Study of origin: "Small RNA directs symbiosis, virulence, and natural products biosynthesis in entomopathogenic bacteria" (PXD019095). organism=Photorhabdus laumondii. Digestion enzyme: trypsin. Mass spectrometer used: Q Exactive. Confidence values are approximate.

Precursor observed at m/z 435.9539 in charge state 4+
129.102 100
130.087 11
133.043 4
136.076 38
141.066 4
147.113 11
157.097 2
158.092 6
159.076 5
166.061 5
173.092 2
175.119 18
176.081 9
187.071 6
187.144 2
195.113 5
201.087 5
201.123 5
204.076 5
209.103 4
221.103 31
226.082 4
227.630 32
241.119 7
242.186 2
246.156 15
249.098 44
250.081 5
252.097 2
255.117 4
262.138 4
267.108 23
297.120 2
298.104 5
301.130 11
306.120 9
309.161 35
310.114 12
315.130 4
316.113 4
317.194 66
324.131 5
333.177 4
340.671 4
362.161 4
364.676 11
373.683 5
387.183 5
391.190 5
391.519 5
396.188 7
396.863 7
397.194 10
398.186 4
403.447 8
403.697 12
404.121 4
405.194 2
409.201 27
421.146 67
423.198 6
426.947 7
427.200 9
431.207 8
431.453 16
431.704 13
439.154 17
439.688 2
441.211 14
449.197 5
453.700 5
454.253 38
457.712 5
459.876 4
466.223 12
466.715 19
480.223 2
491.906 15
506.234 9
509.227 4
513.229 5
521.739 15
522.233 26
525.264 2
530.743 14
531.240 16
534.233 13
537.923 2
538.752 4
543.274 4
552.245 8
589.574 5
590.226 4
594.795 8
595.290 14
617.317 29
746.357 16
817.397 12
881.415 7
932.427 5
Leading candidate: EHGDLKEN[+0.9840]AEYHAAR, firm, 99%
Mods: deamidation on N8
Precursor mass error: +0.1 ppm
Explained intensity: 63%
Bonds covered: 14 of 14
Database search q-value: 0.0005
Protein's organism: Photorhabdus laumondii
Observed mass: 1739.786 Da
Assigned peaks:
136.08,imm(Y)
158.09,y1-NH3
159.08,internal N[+0.9840]A-CO
173.09,internal AE-CO
175.12,y1
187.07,internal N[+0.9840]A
201.09,internal AE
209.10,internal HA
227.63,y4(2+)
242.19,internal LK
246.16,y2
249.10,b2-H2O
267.11,b2
298.10,internal EN[+0.9840]A-H2O
301.13,internal YH
306.12,b3-H2O
309.16,y5(2+)
310.11,internal HGD
316.11,internal EN[+0.9840]A
317.19,y3
324.13,b3
340.67,b6(2+)
364.68,y6-H2O(2+)
373.68,y6(2+)
396.19,b7-H2O(2+)
397.19,y10(3+)
403.70,y14(4+)
405.19,b7(2+)
409.20,y7(2+)
421.15,b4-H2O
423.20,internal HGDL
431.45,prec-H2O(4+)
431.70,prec-H2O(4+) isotope
439.15,b4
453.70,b8-H2O(2+)
454.25,y4
457.71,y8-H2O(2+)
466.72,y8(2+)
522.23,y9-H2O(2+)
531.24,y9(2+)
534.23,b5-H2O
537.92,y14(3+)
552.25,b5
595.29,y10(2+)
617.32,y5
746.36,y6
817.40,y7
932.43,y8